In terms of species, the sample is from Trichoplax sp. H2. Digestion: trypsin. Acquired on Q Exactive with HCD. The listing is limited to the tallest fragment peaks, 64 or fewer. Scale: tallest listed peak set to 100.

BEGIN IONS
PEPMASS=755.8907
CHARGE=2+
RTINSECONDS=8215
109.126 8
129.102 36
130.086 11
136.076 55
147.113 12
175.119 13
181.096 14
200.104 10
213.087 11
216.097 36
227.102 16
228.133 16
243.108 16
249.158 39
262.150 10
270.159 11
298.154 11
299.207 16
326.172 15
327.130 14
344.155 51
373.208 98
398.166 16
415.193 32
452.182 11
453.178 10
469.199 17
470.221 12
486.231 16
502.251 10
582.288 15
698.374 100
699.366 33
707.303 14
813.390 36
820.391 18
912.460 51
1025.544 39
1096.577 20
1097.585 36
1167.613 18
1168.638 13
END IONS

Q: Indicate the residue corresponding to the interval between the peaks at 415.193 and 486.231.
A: Gap 71.038: alanine (A), residue mass 71.037.

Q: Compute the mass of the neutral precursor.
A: The m/z less the proton mass (1.00728), all multiplied by 2, is 1509.767 Da.

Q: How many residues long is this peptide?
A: Peptide length = 14 residues.

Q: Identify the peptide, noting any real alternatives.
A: TNQAAIVDPVEPEK
Reliability: 99%

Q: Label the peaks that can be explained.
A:
  129.10 y1-18
  130.09 y1-17
  147.11 y1
  200.10 internal QA
  213.09 internal DP
  216.10 b2
  227.10 internal EP
  243.11 internal NQ
  326.17 internal PVE
  327.13 b3-17
  344.16 b3
  373.21 y3
  398.17 b4-17
  415.19 b4
  469.20 b5-17
  486.23 b5
  502.25 y4
  582.29 b6-17
  698.37 b7
  813.39 y7
  912.46 y8
  1025.54 y9
  1096.58 y10
  1167.61 y11

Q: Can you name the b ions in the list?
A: b2, b3, b4, b5 and b7.

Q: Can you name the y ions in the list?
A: y1, y3, y4, y7, y8, y9, y10 and y11.

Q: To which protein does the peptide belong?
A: hydroxyacylglutathione hydrolase (TRIADDRAFT_20939, B3RPZ7, Trichoplax adhaerens), residues 22 to 35.